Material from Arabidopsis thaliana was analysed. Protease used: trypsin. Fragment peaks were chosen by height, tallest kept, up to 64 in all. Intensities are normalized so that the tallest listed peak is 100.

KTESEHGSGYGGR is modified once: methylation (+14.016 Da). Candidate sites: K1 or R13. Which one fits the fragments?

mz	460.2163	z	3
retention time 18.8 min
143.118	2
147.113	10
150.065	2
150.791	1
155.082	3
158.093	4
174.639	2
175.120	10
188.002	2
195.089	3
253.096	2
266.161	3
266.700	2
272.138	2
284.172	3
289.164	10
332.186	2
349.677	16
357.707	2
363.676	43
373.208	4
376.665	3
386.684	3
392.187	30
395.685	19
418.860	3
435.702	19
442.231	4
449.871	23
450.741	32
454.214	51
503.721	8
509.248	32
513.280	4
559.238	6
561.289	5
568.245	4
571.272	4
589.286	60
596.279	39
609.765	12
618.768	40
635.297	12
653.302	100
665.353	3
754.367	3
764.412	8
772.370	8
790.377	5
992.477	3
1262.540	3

Modification site K1, peptide K(+14.02)TESEHGSGYGGR. ion(s): b6^2+ at 363.676, b5 at 589.286 and y7 at 653.302 | fits: K1 | does not fit: R13.

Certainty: probable, 90%
Peak identities: 158.093 y1-NH3 | 175.120 y1 | 195.089 int. HG | 272.138 y3-NH3 | 289.164 y3 | 363.676 b6^2+ | 373.208 b3 | 392.187 b7^2+ | 395.685 y8^2+ | 435.702 b8^2+ | 442.231 b4-H2O | 454.214 precursor-H2O^3+ | 503.721 y10^2+ | 509.248 y5 | 559.238 y11-H2O^2+ | 561.289 a5 | 568.245 y11^2+ | 571.272 b5-H2O | 589.286 b5 | 596.279 y6 | 609.765 y12-H2O^2+ | 618.768 y12^2+ | 635.297 y7-H2O | 653.302 y7